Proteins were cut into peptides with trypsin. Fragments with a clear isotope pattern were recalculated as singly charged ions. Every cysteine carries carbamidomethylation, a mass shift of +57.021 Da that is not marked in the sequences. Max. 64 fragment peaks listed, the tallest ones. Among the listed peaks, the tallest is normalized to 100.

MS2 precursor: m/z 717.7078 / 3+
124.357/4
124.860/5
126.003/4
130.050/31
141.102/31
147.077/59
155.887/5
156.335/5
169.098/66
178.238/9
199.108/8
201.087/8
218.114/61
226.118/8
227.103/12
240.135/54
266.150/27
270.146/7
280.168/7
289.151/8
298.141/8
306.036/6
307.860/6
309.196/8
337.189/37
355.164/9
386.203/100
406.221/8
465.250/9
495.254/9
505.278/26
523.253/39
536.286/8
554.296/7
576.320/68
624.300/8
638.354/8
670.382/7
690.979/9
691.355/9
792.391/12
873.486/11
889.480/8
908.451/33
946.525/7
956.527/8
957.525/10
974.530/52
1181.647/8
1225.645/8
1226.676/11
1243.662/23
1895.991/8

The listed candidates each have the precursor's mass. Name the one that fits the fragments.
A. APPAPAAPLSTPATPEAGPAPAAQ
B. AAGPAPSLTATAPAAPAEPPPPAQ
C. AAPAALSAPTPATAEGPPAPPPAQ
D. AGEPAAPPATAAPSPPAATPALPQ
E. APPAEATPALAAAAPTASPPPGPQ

APPAPAAPLSTPATPEAGPAPAAQ, option A.

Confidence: 99%
Annotation:
mz,ion
130.050,y1-NH3+
141.102,a2+
147.077,y1+
169.098,b2+
199.108,int TP
201.087,y2-NH3+
218.114,y2+
226.118,int AGP
227.103,int PE
240.135,int APA
266.150,b3+
270.146,int TPA
289.151,y3+
298.141,int PEA
309.196,a4+
337.189,b4+
355.164,int PEAG
386.203,y4+
505.278,b6+
523.253,int PEAGPA
554.296,y6+
576.320,b7+
873.486,b10+
908.451,y10+
956.527,b11-H2O+
957.525,b11-H2O+ 13C
974.530,b11+
1225.645,b14-H2O+
1243.662,b14+